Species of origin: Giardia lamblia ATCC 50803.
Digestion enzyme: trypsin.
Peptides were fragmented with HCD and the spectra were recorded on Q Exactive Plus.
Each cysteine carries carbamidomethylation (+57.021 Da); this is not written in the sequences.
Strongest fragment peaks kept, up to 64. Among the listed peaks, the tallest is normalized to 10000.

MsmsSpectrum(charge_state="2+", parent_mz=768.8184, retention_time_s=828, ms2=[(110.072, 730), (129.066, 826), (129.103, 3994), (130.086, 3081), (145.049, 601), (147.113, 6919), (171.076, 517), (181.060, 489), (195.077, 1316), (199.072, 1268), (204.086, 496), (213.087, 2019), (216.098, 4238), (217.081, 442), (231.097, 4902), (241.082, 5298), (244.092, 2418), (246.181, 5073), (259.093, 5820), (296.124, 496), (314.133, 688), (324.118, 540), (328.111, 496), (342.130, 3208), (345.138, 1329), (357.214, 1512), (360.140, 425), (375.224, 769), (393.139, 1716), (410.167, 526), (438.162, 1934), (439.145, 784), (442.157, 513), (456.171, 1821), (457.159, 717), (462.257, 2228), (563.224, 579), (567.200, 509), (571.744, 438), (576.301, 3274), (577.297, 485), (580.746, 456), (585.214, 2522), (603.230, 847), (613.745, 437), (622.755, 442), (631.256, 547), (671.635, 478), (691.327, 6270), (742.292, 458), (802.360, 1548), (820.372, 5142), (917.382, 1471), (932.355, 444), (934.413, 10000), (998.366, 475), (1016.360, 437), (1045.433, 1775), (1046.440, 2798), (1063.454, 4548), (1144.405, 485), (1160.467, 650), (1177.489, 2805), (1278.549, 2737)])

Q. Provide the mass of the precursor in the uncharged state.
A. 1535.622 Da, calculated as (m/z − 1.00728) × 2.

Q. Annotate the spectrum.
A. {"147.113": "y1 +K", "246.181": "y2 +V", "375.224": "y3 +E", "462.257": "y4 +S", "576.301": "y5 +N", "691.327": "y6 +D", "820.372": "y7 +E", "934.413": "y8 +N", "1063.454": "y9 +E", "1177.489": "y10 +N", "1278.549": "y11 +T", "259.093": "b2 +EE", "360.140": "b3 +T", "603.230": "b5 +NE", "129.103": "y1-H2O", "130.086": "y1-NH3", "357.214": "y3-H2O", "802.360": "y7-H2O", "917.382": "y8-NH3", "1160.467": "y10-NH3", "241.082": "b2-H2O", "342.130": "b3-H2O", "456.171": "b4-H2O", "457.159": "b4-NH3", "585.214": "b5-H2O", "1144.405": "b10-H2O", "231.097": "a2", "199.072": "internal-SE-H2O", "216.098": "internal-TN", "217.081": "internal-SE", "244.092": "internal-NE", "345.138": "internal-ETN"}

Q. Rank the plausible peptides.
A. EETNENEDNSEVK, near certain, 99%

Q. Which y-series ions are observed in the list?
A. y1, y2, y3, y4, y5, y6, y7, y8, y9, y10 and y11.

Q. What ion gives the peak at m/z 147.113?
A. The identity of the m/z 147.113 peak is y1: the last residue (K), charge 1+.